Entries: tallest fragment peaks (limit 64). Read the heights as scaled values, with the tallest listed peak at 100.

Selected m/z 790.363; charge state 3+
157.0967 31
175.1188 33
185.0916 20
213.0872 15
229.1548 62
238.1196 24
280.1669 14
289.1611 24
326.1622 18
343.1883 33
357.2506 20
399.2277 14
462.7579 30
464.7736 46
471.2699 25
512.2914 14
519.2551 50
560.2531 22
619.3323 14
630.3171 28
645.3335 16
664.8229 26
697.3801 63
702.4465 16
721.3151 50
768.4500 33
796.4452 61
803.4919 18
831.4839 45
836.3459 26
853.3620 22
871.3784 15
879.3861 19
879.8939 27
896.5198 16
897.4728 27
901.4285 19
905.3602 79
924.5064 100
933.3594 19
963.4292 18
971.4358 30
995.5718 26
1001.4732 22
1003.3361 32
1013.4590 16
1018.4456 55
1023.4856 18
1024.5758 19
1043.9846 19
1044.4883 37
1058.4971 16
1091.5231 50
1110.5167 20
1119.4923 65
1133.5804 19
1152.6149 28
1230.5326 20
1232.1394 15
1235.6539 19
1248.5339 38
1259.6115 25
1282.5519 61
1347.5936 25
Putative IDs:
#1 WRPSIGVQVETIS[Phospho]DSDTENR (confidence 98%)
Molecular formula: C96H154N29O39P
Calculated mass: 2368.0696 Da
Intensity explained: 49%
Cleavages seen: 12 of 19
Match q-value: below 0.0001
Protein match: Disks large-associated protein 3 (Dlgap3, Q6PFD5)
Neutral mass: 2368.067 Da
Residues whose order the peaks leave open: W1-R2, P3-G6, T11-I12, S15-D16, T17-E18
Fragment matches: y1 (175.1188); y2 (289.1611); y4 (519.2551); y6 (721.3151); y7 (836.3459); y8 (1003.3361); b2 (343.1883); b6 (697.3801); b7 (796.4452); b8 (924.5064); b8(2+) (462.7579); b9(2+) (512.2914); b10 (1152.6149); y8-H3PO4 (905.3602); y9-H3PO4 (1018.4456); y10-H3PO4 (1119.4923); y10-H3PO4(2+) (560.2531); y11-H3PO4 (1248.5339); y12-H3PO4 (1347.5936); b2-NH3 (326.1622); b11-H2O (1235.6539); a7 (768.4500); internal GV (157.0967); internal PS (185.0916)

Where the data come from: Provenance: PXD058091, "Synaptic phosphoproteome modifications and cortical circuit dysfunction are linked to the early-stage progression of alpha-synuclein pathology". In terms of species, the sample is from Mus musculus. The sample: strain: C57; material: sensorimotor cortex homogenate; treatment: alpha-synuclein preformed fibrils; time: 3 months post-injection; extract: phosphopeptide enrichment (PolyMAC). The sample was digested using trypsin. Fragmentation: HCD; instrument: Orbitrap Fusion Lumos.